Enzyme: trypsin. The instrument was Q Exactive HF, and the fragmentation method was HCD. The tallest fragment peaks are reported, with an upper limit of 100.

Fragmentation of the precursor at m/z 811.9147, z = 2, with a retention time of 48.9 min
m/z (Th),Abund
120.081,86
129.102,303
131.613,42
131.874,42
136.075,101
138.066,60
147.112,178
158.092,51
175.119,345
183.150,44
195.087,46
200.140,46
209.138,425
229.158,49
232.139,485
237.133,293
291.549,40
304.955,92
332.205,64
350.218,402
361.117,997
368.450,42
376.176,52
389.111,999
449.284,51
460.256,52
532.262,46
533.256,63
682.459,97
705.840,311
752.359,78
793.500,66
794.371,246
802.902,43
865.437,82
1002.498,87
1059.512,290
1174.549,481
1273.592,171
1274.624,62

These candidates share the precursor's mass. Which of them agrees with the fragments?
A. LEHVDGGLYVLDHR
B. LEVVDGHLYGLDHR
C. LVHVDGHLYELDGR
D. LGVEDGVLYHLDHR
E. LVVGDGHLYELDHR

C.

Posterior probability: 0.99
Ion assignments: 136.075 = imm Y | 158.092 = y(1)-NH3 | 175.119 = y(1) | 195.087 = int. GH | 209.138 = int. VH-CO | 232.139 = y(2) | 237.133 = int. VH | 332.205 = b(3)-H2O | 350.218 = b(3) | 449.284 = b(4) | 460.256 = y(4) | 705.840 = y(12)++ | 752.359 = y(6) | 802.902 = precursor-H2O++ | 865.437 = y(7) | 1002.498 = y(8) | 1059.512 = y(9) | 1174.549 = y(10) | 1273.592 = y(11)